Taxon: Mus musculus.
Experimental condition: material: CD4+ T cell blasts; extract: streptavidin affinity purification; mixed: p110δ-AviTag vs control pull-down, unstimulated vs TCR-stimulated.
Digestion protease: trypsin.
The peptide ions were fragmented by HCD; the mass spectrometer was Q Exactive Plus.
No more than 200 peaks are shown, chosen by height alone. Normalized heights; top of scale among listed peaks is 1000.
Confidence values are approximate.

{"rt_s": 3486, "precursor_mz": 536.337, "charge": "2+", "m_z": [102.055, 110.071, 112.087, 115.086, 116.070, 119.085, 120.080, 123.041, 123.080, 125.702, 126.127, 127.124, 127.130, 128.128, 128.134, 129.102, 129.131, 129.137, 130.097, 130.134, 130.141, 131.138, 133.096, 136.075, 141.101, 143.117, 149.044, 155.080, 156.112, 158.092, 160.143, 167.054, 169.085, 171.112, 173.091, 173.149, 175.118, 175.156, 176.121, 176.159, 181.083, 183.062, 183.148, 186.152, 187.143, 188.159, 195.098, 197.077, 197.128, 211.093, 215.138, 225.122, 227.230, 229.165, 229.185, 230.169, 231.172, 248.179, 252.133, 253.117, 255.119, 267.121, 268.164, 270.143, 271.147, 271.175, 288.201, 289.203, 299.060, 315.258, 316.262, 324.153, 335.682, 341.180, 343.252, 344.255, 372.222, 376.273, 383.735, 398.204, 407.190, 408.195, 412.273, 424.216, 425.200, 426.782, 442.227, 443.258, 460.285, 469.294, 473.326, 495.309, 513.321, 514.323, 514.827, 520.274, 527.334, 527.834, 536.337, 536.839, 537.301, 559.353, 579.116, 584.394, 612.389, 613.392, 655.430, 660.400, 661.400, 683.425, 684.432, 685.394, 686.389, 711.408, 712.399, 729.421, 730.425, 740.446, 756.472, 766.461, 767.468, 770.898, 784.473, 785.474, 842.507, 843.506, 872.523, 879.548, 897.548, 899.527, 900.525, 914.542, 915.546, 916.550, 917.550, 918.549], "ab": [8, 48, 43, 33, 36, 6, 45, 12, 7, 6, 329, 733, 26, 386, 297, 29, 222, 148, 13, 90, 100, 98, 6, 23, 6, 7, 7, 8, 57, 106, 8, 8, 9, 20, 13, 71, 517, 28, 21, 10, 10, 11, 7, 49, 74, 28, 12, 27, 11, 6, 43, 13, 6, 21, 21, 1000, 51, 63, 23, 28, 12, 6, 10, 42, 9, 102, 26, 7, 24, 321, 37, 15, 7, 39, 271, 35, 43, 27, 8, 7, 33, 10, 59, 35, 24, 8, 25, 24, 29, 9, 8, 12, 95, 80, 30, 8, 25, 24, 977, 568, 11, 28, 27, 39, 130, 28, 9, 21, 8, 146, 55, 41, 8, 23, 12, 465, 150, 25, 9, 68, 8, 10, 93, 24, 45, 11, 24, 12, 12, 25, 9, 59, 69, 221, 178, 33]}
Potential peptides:
1) [TMT6plex]-ILQAELR (uncertain)
Neutral mass: 1070.659 Da
Annotated peaks:
ion	m/z
y1	175.118
y2	288.201
y6	729.421
b1	343.252
b3	584.394
b4	655.430
b5	784.473
b6	897.548
y1-NH3	158.092
y2-NH3	271.175
y6-H2O	711.408
y6-NH3	712.399
b5-H2O	766.461
b6-H2O	879.548
a1	315.258
prec-H2O 2+	527.334
prec 2+	536.337
int. LQAE	442.227
E immonium	102.055
R-NH3 immonium	112.087
intact tag	230.169
tag reporter	126.127
tag reporter	127.124
tag reporter	127.130
tag reporter	128.128
tag reporter	128.134
tag reporter	129.131
tag reporter	129.137
tag reporter	130.134
tag reporter	130.141
tag reporter	131.138
y1 isotope	176.121
intact tag isotope	231.172
y2 isotope	289.203
a1 isotope	316.262
b1 isotope	344.255
prec-H2O 2+ isotope	527.834
prec 2+ isotope	536.839
y6 isotope	730.425
b5-H2O isotope	767.468
b5 isotope	785.474